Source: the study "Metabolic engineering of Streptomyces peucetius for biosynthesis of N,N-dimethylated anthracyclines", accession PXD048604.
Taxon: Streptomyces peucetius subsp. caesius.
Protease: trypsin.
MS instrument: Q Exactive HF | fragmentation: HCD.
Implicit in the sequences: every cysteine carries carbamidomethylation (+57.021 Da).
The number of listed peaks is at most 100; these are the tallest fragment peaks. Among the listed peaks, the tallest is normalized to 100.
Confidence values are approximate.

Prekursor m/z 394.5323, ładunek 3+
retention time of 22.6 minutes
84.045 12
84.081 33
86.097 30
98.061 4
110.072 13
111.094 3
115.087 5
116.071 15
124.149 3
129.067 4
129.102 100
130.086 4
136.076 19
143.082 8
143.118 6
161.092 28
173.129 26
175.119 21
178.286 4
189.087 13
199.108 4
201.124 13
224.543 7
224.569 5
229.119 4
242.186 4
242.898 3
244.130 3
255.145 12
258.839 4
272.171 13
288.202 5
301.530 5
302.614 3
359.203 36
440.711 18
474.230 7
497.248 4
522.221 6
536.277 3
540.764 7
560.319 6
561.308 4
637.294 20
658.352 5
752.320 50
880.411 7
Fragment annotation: {"84.08": "imm(K-NH3)", "86.10": "imm(L/I)", "136.08": "imm(Y)", "161.09": "a2", "173.13": "internal SL-CO", "175.12": "y1", "189.09": "b2", "201.12": "internal SL", "242.19": "internal LK", "244.13": "internal KD", "255.15": "y2-NH3", "272.17": "y2", "359.20": "y3", "440.71": "y7++", "474.23": "y4", "497.25": "y8++", "522.22": "internal KDYD", "540.76": "y9++", "637.29": "y5", "752.32": "y6", "880.41": "y7"}
Ranked matches:
- TSLKDYDSPR	99%
PTMs: none
Formula: C50H80N14O19
Calculated monoisotopic mass: 1180.5724 Da
Precursor mass error: +2.2 ppm
Share of listed intensity explained: 61%
Bonds covered: 9 of 9
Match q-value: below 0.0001
Measured neutral mass: 1180.575 Da
Residues the ladder does not order: none